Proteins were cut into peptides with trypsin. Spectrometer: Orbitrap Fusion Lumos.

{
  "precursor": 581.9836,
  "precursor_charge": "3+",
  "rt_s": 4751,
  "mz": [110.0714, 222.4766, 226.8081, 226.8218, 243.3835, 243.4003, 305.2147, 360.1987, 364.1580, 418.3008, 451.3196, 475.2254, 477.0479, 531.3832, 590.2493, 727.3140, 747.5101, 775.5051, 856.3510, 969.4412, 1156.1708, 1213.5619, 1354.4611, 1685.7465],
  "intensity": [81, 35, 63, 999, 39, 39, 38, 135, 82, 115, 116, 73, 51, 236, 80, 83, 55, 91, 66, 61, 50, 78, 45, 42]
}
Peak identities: 360.1987 (y3 +ANR), 475.2254 (y4 +D), 590.2493 (y5 +D), 727.3140 (y6 +H), 364.1580 (y6²⁺), 856.3510 (y7 +E), 969.4412 (y8 +L), 1213.5619 (y10 +PF), 418.3008 (b1 +(tmtpro)-L), 531.3832 (b2 +I), 775.5051 (b4 +PF), 747.5101 (a4), 110.0714 (H immonium), 305.2147 (cleaved tag)
Possible peptides: {"(tmtpro)-LIPFLEHDDANR": 0.99}
Formula: C72[13C]7H123N19[15N]2O23
Error: +0.8 ppm
Matched intensity: 46%
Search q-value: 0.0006
Protein: DNA-directed RNA polymerase subunit beta (rpoB, Q6MJ09)
Location: 690-701
Taxon: Bdellovibrio bacteriovorus
Neutral mass: 1742.929 Da
Peptide ends: one end was not made by the enzyme